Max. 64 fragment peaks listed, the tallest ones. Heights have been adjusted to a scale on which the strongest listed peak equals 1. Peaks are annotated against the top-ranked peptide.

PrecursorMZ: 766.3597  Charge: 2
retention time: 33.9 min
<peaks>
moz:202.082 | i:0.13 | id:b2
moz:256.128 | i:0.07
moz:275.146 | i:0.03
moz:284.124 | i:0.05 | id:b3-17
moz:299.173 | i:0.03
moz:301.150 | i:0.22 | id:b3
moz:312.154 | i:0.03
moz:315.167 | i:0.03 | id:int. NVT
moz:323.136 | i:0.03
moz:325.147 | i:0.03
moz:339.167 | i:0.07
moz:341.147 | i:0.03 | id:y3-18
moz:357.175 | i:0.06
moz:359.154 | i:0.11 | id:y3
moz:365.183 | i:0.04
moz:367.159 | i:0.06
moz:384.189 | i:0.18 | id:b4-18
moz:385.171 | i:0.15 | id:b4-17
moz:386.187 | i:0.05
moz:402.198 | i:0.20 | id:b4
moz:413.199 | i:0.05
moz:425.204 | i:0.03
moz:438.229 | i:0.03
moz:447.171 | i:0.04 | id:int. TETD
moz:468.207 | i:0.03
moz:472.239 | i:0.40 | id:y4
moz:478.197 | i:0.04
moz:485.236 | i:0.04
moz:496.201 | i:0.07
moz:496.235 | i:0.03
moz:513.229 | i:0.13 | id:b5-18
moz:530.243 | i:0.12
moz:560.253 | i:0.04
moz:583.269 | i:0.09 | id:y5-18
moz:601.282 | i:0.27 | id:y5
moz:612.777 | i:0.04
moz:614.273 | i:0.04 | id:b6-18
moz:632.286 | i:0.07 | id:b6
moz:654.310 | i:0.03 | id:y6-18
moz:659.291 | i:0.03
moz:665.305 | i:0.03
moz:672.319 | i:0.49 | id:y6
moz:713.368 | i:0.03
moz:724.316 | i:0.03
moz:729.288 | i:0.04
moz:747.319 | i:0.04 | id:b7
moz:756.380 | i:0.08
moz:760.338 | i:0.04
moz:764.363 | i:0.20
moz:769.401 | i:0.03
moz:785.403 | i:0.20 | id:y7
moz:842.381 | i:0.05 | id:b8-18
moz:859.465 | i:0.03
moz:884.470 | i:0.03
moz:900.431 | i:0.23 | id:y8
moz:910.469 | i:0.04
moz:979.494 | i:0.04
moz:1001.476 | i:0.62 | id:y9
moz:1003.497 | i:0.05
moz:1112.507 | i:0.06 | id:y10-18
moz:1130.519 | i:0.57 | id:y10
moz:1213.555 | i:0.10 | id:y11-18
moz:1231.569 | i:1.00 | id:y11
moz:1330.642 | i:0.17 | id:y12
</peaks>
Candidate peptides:
* SNVTETDIAEIN[-17.0265]DK (prob. 75%)
Measured neutral mass: 1530.705 Da

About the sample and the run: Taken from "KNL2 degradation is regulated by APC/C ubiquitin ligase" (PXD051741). Taxon: Arabidopsis thaliana. Sample details: extract: IgG bead affinity purification, in-gel tryptic digest. The digest was prepared with trypsin. The data come from maXis.